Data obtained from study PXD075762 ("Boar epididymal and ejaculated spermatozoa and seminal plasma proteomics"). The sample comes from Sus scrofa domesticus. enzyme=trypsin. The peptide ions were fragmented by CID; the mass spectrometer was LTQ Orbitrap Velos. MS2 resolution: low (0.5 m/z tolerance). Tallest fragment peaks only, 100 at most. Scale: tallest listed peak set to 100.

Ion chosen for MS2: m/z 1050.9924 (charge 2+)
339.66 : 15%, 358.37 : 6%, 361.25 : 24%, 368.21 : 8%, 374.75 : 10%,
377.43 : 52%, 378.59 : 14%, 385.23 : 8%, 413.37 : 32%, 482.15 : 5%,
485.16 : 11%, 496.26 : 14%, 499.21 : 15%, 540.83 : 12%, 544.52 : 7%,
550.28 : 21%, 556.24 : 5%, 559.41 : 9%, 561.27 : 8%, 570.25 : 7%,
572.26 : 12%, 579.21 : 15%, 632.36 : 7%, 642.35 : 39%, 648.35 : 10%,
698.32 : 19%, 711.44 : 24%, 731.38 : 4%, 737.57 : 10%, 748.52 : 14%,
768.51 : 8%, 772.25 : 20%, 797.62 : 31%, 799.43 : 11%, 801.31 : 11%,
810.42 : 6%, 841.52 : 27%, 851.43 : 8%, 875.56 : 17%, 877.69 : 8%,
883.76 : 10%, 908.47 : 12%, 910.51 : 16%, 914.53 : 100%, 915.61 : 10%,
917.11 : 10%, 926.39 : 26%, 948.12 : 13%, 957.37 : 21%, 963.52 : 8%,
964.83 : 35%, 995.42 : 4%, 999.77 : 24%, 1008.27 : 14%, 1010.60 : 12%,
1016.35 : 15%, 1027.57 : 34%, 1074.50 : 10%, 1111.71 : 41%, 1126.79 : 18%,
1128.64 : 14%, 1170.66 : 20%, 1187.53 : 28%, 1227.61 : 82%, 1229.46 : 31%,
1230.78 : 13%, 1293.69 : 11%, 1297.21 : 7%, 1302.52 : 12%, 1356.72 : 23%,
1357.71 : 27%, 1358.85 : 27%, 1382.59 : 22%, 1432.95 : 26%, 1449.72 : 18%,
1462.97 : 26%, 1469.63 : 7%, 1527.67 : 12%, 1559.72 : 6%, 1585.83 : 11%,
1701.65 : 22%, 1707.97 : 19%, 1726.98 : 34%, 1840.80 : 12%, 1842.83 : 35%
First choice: SSGGIDDIETVIN(+0.98)M(+15.99)LYNSR (prob. 98%)
Mods: deamidation on N13 and oxidation on M14; Elemental formula: C87H141N23O35S; Monoisotopic mass: 2099.9681 Da; Mass error: +1.0 ppm; Matched intensity: 28%; Backbone bonds with an ion: 8 of 18; Measured neutral mass: 2099.970 Da; Residues the ladder does not order: S1-D7, L15-R19
Interpreted peaks:
mz,ion
358.37,y3-H2O
385.23,b5-NH3
499.21,b6-H2O
632.36,b7
799.43,y6
914.53,y7
915.61,y7 iso1
957.37,b10-H2O
1010.60,y8-NH3
1027.57,y8
1074.50,b11
1126.79,y9
1187.53,b12
1227.61,y10
1302.52,b13
1356.72,y11
1449.72,b14
1469.63,y12
1707.97,b16-H2O